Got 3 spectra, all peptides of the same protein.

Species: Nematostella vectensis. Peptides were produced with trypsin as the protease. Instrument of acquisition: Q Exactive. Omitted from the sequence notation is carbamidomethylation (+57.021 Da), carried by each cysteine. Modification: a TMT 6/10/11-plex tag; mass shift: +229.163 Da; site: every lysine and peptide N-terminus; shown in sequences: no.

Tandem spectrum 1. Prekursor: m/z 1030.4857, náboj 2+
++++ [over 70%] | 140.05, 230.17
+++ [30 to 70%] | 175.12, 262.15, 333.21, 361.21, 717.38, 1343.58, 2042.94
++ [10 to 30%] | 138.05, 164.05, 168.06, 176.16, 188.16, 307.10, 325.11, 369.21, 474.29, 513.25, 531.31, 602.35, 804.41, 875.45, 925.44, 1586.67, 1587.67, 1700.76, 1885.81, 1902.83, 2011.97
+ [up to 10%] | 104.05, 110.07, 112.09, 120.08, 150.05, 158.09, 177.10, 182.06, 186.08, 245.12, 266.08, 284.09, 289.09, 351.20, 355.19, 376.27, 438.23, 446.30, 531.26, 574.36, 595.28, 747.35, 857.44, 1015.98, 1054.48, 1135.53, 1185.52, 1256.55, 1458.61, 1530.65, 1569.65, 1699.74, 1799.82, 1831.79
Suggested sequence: MLGADSAMEGSSVGFESR
Chance of being right: 99%
Identified fragments:
  175.12 y1
  262.15 y2
  595.28 y5
  925.44 y9
  1054.48 y10
  1185.52 y11
  1256.55 y12
  1343.58 y13
  1458.61 y14
  1586.67 y16
  1699.74 y17
  361.21 b1
  474.29 b2
  531.31 b3
  602.35 b4
  717.38 b5
  804.41 b6
  875.45 b7
  1135.53 b9
  158.09 y1-NH3
  245.12 y2-NH3
  1569.65 y16-NH3
  857.44 b7-H2O
  333.21 a1
  446.30 a2
  574.36 a4
  104.05 imm(M)
  112.09 imm(R-NH3)
  120.08 imm(F)
  230.17 tag ion

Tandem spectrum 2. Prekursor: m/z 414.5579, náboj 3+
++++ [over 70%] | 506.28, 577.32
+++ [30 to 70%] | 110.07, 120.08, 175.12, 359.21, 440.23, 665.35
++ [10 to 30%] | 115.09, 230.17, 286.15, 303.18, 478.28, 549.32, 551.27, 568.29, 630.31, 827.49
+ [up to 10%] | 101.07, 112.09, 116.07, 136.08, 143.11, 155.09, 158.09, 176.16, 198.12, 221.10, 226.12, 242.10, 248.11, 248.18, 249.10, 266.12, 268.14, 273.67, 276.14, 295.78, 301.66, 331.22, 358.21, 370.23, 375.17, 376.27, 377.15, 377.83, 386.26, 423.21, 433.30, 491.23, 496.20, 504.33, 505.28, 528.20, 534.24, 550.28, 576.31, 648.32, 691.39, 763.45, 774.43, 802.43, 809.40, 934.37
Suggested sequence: EFAPQHQR
Chance of being right: 99%
Identified fragments:
  175.12 y1
  303.18 y2
  440.23 y3
  568.29 y4
  665.35 y5
  359.21 b1
  506.28 b2
  577.32 b3
  802.43 b5
  158.09 y1-NH3
  286.15 y2-NH3
  423.21 y3-NH3
  550.28 y4-H2O
  551.27 y4-NH3
  276.14 y4-NH3^2+
  648.32 y5-NH3
  331.22 a1
  478.28 a2
  549.32 a3
  774.43 a5
  198.12 int PQ-CO
  226.12 int PQ
  266.12 int QH
  491.23 int PQHQ
  101.07 imm(Q)
  110.07 imm(H)
  112.09 imm(R-NH3)
  120.08 imm(F)
  230.17 tag ion

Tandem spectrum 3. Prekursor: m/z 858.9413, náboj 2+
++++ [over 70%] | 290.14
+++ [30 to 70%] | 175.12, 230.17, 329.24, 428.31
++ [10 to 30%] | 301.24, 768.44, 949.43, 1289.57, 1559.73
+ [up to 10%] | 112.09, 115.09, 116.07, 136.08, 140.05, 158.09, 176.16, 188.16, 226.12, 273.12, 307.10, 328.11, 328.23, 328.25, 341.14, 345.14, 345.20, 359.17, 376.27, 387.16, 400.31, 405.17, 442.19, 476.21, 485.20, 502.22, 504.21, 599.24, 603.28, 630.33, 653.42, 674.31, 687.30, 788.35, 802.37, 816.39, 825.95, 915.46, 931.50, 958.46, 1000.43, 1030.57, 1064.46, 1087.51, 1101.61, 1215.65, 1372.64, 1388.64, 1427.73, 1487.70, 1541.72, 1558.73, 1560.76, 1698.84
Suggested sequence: VVPQDYVANPN(deam)DR
Chance of being right: 99%
Identified fragments:
  175.12 y1
  290.14 y2
  405.17 y3
  502.22 y4
  687.30 y6
  949.43 y8
  1064.46 y9
  1289.57 y11
  1388.64 y12
  329.24 b1
  428.31 b2
  653.42 b4
  768.44 b5
  931.50 b6
  1030.57 b7
  1101.61 b8
  1215.65 b9
  1427.73 b11
  158.09 y1-NH3
  273.12 y2-NH3
  387.16 y3-H2O
  485.20 y4-NH3
  599.24 y5-NH3
  301.24 a1
  400.31 a2
  226.12 int PQ
  328.11 int PN(deam)D
  341.14 int PQD
  504.21 int PQDY
  603.28 int PQDYV
  674.31 int PQDYVA
  112.09 imm(R-NH3)
  136.08 imm(Y)
  230.17 tag ion

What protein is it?
Uncharacterized protein (NEMVEDRAFT_v1g243450, A7S7W7).

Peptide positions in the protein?
VVPQDYVANPNDR (93-105), MLGADSAMEGSSVGFESR (320-337), EFAPQHQR (490-497).

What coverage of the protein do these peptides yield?
Residues covered: 39; residues in the protein: 678; coverage: 6%.